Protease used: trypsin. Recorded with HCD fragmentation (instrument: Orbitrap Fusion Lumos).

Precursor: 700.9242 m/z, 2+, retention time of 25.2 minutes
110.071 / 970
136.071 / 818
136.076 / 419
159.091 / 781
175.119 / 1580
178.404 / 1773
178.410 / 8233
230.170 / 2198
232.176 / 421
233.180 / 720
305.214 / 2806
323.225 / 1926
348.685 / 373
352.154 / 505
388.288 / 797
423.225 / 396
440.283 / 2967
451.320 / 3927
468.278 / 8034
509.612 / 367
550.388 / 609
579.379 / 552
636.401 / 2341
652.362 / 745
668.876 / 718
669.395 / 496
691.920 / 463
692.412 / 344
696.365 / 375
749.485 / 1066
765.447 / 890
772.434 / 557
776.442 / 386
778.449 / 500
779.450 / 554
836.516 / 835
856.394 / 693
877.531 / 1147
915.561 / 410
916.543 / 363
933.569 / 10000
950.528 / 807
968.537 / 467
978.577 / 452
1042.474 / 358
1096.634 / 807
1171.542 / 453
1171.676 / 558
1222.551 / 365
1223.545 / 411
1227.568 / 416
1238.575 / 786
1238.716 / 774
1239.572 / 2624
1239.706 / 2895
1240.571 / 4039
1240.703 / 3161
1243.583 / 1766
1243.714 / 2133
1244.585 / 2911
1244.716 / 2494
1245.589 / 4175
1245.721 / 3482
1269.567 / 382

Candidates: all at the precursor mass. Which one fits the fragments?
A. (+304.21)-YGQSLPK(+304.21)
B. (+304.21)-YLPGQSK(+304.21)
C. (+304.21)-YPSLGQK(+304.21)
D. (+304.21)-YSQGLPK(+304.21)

Answer: C
In terms of matched b and y ions, the counts are 4 for A, 4 for B, 10 for C and 4 for D.

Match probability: 0.99
Ions assigned: y1+ = 451.320, y2+ = 579.379, y3+ = 636.401, y4+ = 749.485, y5+ = 836.516, y6+ = 933.569, b1+ = 468.278, b3+ = 652.362, b4+ = 765.447, b6+ = 950.528, y6-H2O+ = 915.561, y6-NH3+ = 916.543, a1+ = 440.283, parent-H2O++ = 691.920, parent-NH3++ = 692.412, imm(Y) = 136.076, whole tag = 305.214